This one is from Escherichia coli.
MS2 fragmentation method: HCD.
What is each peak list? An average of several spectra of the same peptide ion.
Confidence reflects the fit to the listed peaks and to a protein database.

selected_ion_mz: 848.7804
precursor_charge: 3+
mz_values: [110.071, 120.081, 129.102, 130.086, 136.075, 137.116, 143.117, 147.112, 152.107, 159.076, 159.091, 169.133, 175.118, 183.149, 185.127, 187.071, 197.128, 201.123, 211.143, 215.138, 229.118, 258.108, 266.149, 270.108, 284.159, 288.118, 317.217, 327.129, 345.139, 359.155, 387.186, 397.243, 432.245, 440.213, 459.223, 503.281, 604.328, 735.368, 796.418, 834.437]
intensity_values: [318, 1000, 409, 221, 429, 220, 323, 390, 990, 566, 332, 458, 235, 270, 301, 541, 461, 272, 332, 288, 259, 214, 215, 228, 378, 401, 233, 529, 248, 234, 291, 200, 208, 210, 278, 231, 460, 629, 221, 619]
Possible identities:
* DATGIDPVSLIAFDK[Crotonyl]VVMTADAVK - high, 90%
Elemental formula: C114H186N26O37S
Share of listed intensity explained: 73%
Bonds covered: 10 of 23
Source protein: Large ribosomal subunit protein uL4 (rplD, P60723)
Ion assignments: immonium F (120.081) | y1-H2O (129.102) | y1-NH3 (130.086) | y1 (147.112) | a2 (159.076) | PV-CO internal (169.133) | IA internal (185.127) | b2 (187.071) | PV internal (197.128) | SL internal (201.123) | ID internal (229.118) | ADA internal (258.108) | PVS-H2O internal (266.149) | b3-H2O (270.108) | PVS internal (284.159) | b3 (288.118) | y3 (317.217) | b4-H2O (327.129) | b4 (345.139) | TADA internal (359.155) | TGID internal (387.186) | PVSL internal (397.243) | y4 (432.245) | b5-H2O (440.213) | FDK[Crotonyl] internal (459.223) | y5 (503.281) | y6 (604.328) | y7 (735.368) | y8 (834.437)